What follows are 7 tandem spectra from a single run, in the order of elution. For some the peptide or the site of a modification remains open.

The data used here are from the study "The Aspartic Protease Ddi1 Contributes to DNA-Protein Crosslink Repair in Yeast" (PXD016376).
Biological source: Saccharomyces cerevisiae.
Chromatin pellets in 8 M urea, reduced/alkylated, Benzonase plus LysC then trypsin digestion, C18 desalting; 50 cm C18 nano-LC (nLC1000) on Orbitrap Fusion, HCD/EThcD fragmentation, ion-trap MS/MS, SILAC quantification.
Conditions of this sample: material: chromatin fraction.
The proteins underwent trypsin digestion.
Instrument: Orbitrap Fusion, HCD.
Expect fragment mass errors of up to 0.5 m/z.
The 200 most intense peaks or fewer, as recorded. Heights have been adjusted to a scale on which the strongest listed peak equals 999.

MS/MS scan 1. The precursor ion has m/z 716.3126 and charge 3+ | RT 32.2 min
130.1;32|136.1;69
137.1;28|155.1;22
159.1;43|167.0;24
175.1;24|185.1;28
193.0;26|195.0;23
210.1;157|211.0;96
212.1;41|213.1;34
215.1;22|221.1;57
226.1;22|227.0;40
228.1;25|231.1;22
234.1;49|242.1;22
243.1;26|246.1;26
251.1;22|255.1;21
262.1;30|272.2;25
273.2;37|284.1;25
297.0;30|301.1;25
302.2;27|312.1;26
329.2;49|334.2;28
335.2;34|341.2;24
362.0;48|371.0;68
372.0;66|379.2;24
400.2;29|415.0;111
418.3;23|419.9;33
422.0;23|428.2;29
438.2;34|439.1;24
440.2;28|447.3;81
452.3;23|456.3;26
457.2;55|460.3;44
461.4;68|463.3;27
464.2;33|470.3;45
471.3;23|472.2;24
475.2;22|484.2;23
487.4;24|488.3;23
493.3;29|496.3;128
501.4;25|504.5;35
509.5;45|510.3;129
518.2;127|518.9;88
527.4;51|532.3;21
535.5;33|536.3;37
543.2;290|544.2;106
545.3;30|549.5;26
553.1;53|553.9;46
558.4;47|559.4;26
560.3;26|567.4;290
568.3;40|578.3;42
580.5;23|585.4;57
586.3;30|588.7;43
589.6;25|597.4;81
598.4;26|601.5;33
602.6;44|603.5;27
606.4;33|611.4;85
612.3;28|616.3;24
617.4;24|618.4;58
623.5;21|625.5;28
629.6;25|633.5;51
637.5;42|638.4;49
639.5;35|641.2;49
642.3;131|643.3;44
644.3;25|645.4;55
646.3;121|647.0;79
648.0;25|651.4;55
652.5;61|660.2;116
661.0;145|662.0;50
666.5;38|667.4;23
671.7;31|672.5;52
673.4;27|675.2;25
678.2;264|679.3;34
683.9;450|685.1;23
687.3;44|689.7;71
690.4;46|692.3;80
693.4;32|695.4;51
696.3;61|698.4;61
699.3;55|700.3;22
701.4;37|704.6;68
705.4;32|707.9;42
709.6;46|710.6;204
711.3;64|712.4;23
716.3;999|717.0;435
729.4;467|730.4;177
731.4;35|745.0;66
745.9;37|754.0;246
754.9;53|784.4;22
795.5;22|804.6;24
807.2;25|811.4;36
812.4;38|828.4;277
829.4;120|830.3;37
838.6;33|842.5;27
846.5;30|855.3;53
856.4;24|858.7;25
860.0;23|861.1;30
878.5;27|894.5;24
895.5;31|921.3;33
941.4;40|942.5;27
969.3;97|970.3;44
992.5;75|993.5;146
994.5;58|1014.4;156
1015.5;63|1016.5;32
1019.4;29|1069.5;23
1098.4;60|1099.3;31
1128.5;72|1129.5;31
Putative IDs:
1. DGRMT(ph)PSGHNWVSGQGAGPR (70%)
2. DGRMTPS(ph)GHNWVSGQGAGPR (25%)
Matched peaks under the best match: imm(W) (159.1), y1 (175.1), y4 (400.2), y5 (457.2), b9-H3PO4^2 (461.4), b9^2 (510.3), b10-H3PO4^2 (518.2), b5-H3PO4 (543.2), b5-H3PO4 M+1 (544.2), b10^2 (567.4), y6 (585.4), b11-H3PO4^2 (611.4), y12^2 (633.5), b5 (641.2), y7 (642.3), y7 M+1 (643.3), b11^2 (660.2), y19^3 (678.2), precursor-H3PO4^3 (683.9), precursor-H2O^3 (710.6), y8-H2O (711.3), y8-H2O M+1 (712.4), y8 (729.4), y8 M+1 (730.4), y15^2 (754.0), b8-H3PO4 (784.4), y9 (828.4), y9 M+1 (829.4), y10 (1014.4), y10 M+1 (1015.5), b9 (1019.4), y11 (1128.5), y11 M+1 (1129.5)

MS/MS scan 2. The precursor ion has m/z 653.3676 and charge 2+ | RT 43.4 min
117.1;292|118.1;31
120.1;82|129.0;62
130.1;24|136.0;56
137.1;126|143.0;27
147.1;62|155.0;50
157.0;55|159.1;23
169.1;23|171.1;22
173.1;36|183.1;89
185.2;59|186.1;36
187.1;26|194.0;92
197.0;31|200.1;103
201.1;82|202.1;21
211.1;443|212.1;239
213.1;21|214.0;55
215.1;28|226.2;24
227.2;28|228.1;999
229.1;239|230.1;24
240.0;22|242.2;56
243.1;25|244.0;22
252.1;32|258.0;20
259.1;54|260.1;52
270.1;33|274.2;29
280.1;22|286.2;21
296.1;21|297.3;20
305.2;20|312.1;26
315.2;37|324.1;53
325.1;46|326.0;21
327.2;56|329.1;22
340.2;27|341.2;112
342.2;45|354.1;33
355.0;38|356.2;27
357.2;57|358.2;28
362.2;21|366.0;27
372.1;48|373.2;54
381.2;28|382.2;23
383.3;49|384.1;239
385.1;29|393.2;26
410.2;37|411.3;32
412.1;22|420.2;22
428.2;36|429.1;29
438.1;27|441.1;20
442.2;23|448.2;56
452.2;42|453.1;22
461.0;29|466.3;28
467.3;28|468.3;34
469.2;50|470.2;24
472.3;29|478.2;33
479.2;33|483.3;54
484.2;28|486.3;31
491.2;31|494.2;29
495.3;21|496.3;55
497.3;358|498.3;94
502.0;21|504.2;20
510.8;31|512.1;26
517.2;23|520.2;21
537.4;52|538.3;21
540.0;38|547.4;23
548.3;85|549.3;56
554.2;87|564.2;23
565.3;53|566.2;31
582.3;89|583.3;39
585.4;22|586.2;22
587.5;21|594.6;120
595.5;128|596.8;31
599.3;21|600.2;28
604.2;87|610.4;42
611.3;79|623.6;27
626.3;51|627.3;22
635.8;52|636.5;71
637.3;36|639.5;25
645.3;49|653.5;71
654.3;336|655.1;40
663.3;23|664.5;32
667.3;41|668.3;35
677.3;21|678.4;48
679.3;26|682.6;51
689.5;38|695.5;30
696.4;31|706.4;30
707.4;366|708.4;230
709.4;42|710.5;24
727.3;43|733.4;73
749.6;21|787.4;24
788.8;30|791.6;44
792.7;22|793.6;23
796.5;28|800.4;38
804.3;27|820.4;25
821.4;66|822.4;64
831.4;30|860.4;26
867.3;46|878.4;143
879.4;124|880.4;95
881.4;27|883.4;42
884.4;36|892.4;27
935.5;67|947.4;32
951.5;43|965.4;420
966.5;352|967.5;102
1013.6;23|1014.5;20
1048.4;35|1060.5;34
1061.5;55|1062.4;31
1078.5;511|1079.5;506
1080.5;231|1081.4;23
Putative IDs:
1. VQLSGNPILGDGK(+8) (99%)
Matched peaks: y1-H2O (137.1), y2-H2O (194.0), a2 (200.1), b2-NH3 (211.1), y2 (212.1), b2 (228.1), y3 (327.2), b3 (341.2), y4 (384.1), y4 M+1 (385.1), b4-H2O (410.2), b4 (428.2), y5 (497.3), y5 M+1 (498.3), b6-NH3 (582.3), b6-NH3 M+1 (583.3), b6 (599.3), y7 (707.4), y8 (821.4), y9 (878.4), y10 (965.4), y11 (1078.5)

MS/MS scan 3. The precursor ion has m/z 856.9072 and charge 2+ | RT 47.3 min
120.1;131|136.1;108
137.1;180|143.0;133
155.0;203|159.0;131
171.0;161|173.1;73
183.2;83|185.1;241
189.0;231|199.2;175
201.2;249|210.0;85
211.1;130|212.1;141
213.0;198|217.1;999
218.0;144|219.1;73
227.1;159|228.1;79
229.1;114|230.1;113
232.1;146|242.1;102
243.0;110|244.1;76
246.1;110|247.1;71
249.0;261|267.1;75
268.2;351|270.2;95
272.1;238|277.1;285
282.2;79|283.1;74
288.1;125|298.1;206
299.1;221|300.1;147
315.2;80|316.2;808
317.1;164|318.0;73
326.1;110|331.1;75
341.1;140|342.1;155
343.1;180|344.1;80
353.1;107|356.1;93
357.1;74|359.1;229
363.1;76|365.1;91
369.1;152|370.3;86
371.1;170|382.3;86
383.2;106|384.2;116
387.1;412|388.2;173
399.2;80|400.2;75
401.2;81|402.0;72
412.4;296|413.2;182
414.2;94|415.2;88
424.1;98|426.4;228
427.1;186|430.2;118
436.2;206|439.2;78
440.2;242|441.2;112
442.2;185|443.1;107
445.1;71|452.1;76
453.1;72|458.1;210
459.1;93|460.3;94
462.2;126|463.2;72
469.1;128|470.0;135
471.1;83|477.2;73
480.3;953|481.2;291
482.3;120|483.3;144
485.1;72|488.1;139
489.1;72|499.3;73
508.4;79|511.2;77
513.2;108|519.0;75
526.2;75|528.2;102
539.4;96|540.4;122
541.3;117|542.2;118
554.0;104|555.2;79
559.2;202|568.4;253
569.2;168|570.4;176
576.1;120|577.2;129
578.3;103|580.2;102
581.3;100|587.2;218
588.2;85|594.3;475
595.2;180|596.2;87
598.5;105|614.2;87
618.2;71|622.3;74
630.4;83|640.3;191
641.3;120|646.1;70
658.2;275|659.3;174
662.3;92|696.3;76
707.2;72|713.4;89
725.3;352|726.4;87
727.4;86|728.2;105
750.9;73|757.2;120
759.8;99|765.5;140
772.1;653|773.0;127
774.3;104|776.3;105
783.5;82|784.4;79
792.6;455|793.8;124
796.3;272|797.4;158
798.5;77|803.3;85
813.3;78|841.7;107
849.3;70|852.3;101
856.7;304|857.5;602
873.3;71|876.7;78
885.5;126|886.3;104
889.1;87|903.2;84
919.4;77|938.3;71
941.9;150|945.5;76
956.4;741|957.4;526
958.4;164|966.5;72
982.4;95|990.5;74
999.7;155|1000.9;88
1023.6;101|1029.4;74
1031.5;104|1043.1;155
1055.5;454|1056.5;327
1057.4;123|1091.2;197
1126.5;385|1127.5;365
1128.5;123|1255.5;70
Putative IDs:
1. SEVAAEAVC(cam)AMNPDLK(+8) (99%)
Matched peaks: y1-H2O (137.1), y1 (155.0), a2 (189.0), b2 (217.1), y2 (268.2), a3 (288.1), b3-H2O (298.1), b3 (316.2), a4 (359.1), y3-H2O (365.1), b4-H2O (369.1), y3 (383.2), b4 (387.1), a5 (430.2), b5-H2O (440.2), b5 (458.1), y4 (480.3), y4 M+1 (481.2), a6 (559.2), b6 (587.2), b6 M+1 (588.2), y5 (594.3), y5 M+1 (595.2), b7 (658.2), y6-H2O (707.2), y6 (725.3), y6 M+1 (726.4), y7 (796.3), y7 M+1 (797.4), y15^2 (813.3), y8-H2O (938.3), y8 (956.4), y8 M+1 (957.4), y9 (1055.5), y9 M+1 (1056.5), y10 (1126.5), y11 (1255.5)

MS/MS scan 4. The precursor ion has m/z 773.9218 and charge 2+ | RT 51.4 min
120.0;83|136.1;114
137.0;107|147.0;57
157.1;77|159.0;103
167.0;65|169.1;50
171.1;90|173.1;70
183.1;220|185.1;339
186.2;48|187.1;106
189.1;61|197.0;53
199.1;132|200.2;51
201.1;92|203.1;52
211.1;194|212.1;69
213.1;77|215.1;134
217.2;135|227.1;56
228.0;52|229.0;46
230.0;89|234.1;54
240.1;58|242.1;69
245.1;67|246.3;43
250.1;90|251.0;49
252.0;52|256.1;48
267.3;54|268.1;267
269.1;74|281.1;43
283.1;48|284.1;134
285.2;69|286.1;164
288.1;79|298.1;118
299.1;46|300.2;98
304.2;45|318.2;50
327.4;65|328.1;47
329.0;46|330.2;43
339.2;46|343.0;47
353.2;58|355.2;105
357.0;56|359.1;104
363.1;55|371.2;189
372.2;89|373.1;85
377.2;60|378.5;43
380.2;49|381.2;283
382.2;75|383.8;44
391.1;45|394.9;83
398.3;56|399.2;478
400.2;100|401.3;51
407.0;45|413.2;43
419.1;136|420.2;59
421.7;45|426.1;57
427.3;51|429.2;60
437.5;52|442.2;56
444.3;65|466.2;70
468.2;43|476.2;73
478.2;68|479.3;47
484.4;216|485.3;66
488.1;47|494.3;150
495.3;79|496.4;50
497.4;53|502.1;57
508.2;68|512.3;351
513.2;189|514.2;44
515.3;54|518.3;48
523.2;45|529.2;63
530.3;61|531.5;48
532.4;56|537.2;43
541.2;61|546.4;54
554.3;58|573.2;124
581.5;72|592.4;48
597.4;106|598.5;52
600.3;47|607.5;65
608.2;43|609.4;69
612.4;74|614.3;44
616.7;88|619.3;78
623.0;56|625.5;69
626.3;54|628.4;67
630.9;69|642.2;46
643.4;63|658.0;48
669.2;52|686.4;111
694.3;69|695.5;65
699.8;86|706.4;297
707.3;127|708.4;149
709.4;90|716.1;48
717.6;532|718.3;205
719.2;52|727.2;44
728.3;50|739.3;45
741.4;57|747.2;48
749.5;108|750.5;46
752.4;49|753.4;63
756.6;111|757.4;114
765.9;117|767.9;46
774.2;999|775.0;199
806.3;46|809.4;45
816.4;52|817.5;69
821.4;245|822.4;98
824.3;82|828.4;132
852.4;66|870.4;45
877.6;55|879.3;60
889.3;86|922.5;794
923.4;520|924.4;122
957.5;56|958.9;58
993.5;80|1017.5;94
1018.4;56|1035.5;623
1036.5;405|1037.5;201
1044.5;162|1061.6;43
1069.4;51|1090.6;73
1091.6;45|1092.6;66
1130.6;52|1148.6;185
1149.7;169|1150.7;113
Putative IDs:
1. IPSTLITDSSIAYR(+10) (99%)
Matched peaks: imm(Y) (136.1), a2 (183.1), y1 (185.1), b2 (211.1), b3 (298.1), a4 (371.2), b4-H2O (381.2), b4-H2O M+1 (382.2), b4 (399.2), b4 M+1 (400.2), y3 (419.1), b5-H2O (494.3), b5 (512.3), y4 (532.4), a6 (597.4), y5 (619.3), y6 (706.4), y6 M+1 (707.3), b7-H2O (708.4), b7-H2O M+1 (709.4), y13^2 (717.6), y7 (821.4), y7 M+1 (822.4), y8 (922.5), y8 M+1 (923.4), y9-H2O (1017.5), y9-H2O M+1 (1018.4), y9 (1035.5), y9 M+1 (1036.5), y10-H2O (1130.6), y10 (1148.6), y10 M+1 (1149.7)

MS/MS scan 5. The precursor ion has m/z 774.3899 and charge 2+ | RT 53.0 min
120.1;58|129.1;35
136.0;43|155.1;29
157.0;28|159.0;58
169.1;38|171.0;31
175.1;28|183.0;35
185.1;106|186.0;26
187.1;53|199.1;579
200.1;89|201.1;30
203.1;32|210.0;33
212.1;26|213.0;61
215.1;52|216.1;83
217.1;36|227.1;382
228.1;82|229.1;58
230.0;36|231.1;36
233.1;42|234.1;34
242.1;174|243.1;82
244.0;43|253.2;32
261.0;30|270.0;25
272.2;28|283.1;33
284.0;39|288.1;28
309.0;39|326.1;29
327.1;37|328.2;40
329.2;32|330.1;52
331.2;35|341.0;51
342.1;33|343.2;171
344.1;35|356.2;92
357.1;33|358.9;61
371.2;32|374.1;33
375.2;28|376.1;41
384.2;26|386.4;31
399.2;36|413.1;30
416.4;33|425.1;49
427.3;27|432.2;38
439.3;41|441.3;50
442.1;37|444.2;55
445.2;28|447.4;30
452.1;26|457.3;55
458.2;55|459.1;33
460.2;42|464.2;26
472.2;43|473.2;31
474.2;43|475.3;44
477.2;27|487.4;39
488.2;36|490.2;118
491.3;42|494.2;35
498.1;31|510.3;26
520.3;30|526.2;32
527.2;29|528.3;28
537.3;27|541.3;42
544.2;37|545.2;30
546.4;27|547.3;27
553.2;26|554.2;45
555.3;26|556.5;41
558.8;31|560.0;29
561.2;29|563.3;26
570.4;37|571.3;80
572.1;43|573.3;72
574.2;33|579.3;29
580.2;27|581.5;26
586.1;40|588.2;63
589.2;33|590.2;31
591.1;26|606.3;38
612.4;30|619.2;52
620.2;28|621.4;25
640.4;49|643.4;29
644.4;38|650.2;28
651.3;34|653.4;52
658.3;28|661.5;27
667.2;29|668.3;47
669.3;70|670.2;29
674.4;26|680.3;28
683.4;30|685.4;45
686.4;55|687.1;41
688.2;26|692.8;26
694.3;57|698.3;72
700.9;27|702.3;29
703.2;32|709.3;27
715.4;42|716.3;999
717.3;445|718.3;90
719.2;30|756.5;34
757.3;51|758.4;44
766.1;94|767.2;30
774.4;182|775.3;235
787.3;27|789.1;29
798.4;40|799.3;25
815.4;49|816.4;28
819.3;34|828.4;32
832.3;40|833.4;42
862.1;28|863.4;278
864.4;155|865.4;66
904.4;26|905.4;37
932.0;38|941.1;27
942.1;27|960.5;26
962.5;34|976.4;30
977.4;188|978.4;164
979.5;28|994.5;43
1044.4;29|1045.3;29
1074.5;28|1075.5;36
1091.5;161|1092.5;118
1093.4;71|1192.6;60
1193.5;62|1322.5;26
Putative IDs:
1. LLETNNFPEFTGR(+10) (99%)
Matched peaks: imm(F) (120.1), y1 (185.1), a2 (199.1), b2 (227.1), y2 (242.1), a3 (328.2), y3 (343.2), b3 (356.2), b4 (457.3), y4 (490.2), y4 M+1 (491.3), b5-NH3 (554.2), b5 (571.3), y5 (619.2), y5 M+1 (620.2), b6-NH3 (668.3), y6-H2O (698.3), y6 (716.3), y6 M+1 (717.3), precursor-NH3^2 (766.1), b7-NH3 (815.4), b7-NH3 M+1 (816.4), b7 (832.3), y7 (863.4), y7 M+1 (864.4), y8 (977.4), y9 (1091.5), y9 M+1 (1092.5), y10 (1192.6)

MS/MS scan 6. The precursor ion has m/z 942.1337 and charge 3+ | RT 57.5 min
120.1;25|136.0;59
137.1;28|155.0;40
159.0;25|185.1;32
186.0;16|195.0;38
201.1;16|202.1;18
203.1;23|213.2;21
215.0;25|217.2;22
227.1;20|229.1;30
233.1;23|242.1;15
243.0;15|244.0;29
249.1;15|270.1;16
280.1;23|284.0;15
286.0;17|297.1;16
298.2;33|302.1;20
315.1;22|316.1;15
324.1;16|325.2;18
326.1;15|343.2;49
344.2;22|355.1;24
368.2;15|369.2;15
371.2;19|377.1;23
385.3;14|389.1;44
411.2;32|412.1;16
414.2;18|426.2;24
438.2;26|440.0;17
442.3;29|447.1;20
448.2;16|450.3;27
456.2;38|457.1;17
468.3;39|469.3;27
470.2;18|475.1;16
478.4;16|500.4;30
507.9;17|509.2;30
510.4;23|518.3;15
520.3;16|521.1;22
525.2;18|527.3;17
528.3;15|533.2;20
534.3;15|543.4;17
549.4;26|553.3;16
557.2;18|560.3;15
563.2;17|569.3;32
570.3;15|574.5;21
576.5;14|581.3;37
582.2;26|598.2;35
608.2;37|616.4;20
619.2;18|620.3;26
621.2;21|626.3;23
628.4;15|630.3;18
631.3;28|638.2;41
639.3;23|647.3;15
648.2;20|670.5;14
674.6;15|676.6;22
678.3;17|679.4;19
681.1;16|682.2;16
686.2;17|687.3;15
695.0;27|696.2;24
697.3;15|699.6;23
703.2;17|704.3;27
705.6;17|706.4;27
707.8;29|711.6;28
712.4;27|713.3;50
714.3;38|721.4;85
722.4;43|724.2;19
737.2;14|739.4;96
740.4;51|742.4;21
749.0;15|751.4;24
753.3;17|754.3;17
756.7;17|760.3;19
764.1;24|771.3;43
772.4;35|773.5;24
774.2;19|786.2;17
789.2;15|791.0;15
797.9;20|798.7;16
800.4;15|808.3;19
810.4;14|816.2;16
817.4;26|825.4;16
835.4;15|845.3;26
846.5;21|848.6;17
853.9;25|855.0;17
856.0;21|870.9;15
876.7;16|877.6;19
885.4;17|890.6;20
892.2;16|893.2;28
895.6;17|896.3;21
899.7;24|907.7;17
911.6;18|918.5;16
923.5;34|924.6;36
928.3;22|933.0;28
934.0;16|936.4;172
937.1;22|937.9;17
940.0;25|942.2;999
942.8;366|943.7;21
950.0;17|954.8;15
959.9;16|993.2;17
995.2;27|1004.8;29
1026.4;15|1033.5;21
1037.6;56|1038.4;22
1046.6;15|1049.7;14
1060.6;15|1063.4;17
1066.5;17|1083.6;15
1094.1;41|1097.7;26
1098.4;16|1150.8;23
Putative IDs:
1. HGENSLLSSGTSQDSLR(+10)EVWLESFK(+8) (99%)
Matched peaks: imm(F) (120.1), y1 (155.0), imm(W) (159.0), b2 (195.0), y2 (302.1), b3 (324.1), y3 (389.1), b4 (438.2), y4 (518.3), y5 (631.3), b6 (638.2), y6 (817.4), precursor-H2O^3 (936.4), y18^2 (1037.6), y19^2 (1094.1), y20^2 (1150.8)

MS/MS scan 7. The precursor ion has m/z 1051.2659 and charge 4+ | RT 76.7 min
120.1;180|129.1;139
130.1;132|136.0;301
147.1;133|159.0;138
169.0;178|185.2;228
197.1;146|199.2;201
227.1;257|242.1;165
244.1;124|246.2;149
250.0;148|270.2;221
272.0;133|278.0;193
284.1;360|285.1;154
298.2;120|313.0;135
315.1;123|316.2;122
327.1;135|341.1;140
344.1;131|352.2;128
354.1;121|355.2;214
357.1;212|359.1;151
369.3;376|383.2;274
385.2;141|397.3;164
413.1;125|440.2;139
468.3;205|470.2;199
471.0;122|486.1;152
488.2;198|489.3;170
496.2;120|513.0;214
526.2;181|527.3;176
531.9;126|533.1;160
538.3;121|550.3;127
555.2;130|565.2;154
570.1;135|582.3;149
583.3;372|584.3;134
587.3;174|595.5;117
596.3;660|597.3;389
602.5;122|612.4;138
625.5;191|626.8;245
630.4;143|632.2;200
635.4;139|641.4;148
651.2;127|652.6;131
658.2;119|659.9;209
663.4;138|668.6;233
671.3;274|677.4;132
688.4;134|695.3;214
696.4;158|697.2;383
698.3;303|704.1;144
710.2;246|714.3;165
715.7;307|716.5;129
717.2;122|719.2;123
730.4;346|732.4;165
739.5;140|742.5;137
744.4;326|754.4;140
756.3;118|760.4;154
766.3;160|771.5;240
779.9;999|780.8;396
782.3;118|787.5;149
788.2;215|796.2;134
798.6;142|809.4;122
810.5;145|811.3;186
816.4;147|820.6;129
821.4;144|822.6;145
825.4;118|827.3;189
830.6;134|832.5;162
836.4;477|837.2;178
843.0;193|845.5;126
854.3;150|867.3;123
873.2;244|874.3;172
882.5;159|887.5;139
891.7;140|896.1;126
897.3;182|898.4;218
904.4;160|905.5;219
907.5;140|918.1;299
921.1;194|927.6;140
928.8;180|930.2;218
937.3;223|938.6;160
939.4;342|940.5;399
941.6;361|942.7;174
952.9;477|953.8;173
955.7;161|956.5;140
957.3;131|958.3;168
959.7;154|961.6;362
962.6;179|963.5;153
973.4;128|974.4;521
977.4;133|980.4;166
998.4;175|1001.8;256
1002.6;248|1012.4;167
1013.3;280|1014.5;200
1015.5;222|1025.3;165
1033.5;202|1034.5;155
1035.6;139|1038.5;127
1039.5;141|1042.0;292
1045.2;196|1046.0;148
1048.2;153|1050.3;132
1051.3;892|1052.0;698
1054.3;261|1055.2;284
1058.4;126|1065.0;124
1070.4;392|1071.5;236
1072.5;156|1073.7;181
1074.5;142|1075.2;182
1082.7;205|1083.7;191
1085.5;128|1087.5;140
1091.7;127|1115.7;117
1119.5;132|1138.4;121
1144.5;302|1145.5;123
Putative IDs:
1. RISLEDHAESEYGAIYSVSGPVVIAENMIGC(cam)AMYELVK as its M+1 isotope (98%)
Matched peaks: imm(Y) (136.0), y1 (147.1), y2 (246.2), b2 (270.2), b3 (357.1), y3 (359.1), b4 or y4-H2O (470.2), y4 (488.2), y5 (651.2), b6 (714.3), b12^2 (715.7), b13^2 (744.4), b14^2 (779.9), y6 (782.3), b15^2 or y7-NH3 (836.4), b17^2 (961.6), y8 (1013.3), y8 M+1 (1014.5), y9 (1070.4), y9 M+1 (1071.5), b10 (1138.4)